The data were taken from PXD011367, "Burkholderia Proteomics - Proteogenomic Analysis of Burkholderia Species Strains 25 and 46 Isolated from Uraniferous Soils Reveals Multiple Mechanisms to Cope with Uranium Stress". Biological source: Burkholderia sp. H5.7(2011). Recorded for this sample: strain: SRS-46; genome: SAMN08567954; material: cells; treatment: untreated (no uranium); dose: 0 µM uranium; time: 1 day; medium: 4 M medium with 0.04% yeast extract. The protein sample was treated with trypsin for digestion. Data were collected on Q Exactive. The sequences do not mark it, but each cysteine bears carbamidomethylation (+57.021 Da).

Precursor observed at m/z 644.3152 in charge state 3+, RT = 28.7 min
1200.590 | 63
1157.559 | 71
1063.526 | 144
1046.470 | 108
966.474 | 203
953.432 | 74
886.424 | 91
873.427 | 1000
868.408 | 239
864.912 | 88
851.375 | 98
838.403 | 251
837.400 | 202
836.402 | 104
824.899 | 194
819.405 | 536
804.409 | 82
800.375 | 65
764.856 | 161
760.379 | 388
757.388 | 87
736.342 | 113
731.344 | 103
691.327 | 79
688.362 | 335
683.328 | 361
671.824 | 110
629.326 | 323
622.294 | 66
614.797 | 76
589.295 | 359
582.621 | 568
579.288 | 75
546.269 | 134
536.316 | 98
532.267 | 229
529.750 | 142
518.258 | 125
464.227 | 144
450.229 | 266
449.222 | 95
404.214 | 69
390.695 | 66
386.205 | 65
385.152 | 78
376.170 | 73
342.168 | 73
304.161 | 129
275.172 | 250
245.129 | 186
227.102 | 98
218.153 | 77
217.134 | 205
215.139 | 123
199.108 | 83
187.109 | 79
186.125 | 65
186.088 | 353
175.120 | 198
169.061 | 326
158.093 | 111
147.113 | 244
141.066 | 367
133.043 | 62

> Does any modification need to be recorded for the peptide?
No modifications to list.

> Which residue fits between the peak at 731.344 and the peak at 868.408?
The distance between the peaks is 137.064, which fits the residue mass of histidine (H), 137.059.

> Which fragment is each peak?
873.427 (y15++); 582.621 (y15+++); 819.405 (y8); 760.379 (y13++); 683.328 (internal-PEYRH); 589.295 (y6); 186.088 (b2); 688.362 (y7); 169.061 (b2-NH3); 275.172 (y3); 147.113 (y1); 868.408 (b7); 532.267 (y10++); 217.134 (internal-PF-CO); 966.474 (y9); 824.899 (y14++); 245.129 (internal-PF); 1063.526 (y10); 546.269 (internal-PEYR); 518.258 (y5); 158.093 (a2); 671.824 (b11++); 731.344 (b6); 851.375 (b7-NH3); 227.102 (internal-PE); 449.222 (internal-FMVA); 864.912 (y15-NH3++); 199.108 (internal-PE-CO); 218.153 (y2); 376.170 (internal-PFM); 404.214 (y4); 622.294 (b10++); 386.205 (y4-H2O); 1200.590 (y11)

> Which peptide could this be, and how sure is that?
ANPEYRHPFMVANEGAK
How sure: 0.99